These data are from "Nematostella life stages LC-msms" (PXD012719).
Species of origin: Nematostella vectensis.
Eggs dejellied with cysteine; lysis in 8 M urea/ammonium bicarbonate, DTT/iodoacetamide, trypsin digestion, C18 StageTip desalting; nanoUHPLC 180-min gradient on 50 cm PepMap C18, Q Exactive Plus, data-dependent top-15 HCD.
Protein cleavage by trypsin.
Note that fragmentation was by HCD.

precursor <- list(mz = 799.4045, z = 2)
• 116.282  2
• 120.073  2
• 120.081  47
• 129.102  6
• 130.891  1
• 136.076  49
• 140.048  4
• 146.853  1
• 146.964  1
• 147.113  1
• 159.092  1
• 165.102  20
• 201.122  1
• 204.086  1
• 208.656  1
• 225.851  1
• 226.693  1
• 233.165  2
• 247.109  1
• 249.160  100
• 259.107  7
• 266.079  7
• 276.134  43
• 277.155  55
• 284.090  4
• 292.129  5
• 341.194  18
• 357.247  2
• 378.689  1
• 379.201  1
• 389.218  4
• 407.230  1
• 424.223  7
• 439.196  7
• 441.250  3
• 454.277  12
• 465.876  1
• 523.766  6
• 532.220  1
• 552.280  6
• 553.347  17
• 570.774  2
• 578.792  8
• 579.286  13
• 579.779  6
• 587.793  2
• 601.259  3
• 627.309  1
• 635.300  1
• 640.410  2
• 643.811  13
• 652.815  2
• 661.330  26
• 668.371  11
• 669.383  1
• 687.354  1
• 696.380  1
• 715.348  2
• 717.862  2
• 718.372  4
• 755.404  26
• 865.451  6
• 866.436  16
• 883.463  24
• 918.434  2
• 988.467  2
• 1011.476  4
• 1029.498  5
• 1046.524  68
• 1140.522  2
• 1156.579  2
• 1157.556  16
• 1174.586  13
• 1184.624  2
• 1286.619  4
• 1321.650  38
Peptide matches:
1. YIFQYQSDVIH[Carbamidomethyl]K (90%)
Modified residues: carbamidomethylation on H11 | Chemical formula: C75H108N18O21 | Theoretical neutral mass: 1596.7936 Da | Error: +0.5 ppm | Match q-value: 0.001 | Source protein: Vitellogenin (NEMVEDRAFT_v1g205229, A7S177) | Protein positions: 22-33 | Neutral mass: 1596.794 Da | Residues whose order the peaks leave open: Y1-I2
What each peak is:
y1	147.113
y2	341.194
y3	454.277
y4	553.347
y5	668.371
y6	755.404
y7	883.463
y8	1046.524
y8(2+)	523.766
y9	1174.586
y9(2+)	587.793
y10	1321.650
y10(2+)	661.330
b2	277.155
b3	424.223
b4	552.280
b5	715.348
y1-H2O	129.102
y7-H2O	865.451
y7-NH3	866.436
y8-NH3	1029.498
y9-H2O	1156.579
y9-NH3	1157.556
y9-H2O(2+)	578.792
y9-NH3(2+)	579.286
y10-NH3(2+)	652.815
a2	249.160
internal FQ	276.134
internal QY	292.129
internal IFQ	389.218
internal FQY	439.196
Imm-F	120.081
Imm-Y	136.076